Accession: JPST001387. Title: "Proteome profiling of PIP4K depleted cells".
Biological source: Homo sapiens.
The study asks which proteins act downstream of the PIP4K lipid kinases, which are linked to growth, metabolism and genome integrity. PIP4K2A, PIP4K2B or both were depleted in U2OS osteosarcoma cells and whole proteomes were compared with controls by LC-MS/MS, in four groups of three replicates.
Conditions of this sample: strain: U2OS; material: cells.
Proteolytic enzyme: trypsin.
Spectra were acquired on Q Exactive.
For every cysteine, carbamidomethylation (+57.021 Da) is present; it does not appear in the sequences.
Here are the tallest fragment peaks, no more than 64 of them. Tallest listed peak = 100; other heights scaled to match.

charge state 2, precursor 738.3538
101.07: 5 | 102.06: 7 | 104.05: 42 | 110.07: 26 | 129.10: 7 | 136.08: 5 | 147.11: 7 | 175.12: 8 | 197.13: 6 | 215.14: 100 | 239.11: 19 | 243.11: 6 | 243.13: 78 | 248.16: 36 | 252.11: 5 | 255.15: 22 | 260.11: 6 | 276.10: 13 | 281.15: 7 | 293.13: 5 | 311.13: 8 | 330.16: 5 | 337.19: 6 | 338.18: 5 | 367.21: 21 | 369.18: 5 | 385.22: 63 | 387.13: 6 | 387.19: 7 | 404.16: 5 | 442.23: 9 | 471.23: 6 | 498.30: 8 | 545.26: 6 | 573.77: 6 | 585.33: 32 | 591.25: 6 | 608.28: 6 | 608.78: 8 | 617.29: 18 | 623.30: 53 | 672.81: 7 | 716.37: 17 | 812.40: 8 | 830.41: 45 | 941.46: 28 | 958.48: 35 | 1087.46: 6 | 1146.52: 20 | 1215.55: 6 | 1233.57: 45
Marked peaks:
y1+	147.11
y2+	248.16
y3+	385.22
y4+	498.30
y5+	585.33
y6+	716.37
y7+	830.41
y8+	958.48
y9++	545.26
y10++	573.77
y11+	1233.57
y11++	617.29
b2+	243.13
b3+	330.16
b4+	387.19
y1-H2O+	129.10
y3-H2O+	367.21
y7-H2O+	812.40
y8-NH3+	941.46
y8-NH3++	471.23
y11-H2O+	1215.55
y11-H2O++	608.28
y11-NH3++	608.78
y12-H2O++	672.81
b4-H2O+	369.18
a2+	215.14
int(HT)	239.11
int(QN)	243.11
int(MQ)	260.11
int(SGM)	276.10
int(SIH)	338.18
int(SGMQ)	404.16
immonium Q	101.07
immonium E	102.06
immonium M	104.05
immonium H	110.07
Candidates, best first:
* LESGMQNMSIHTK - high, 99%
Modified residues: none | Precursor mass error: +1.5 ppm | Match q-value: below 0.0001 | Neutral mass: 1474.693 Da | Order not fixed by the main ion series: L1-E2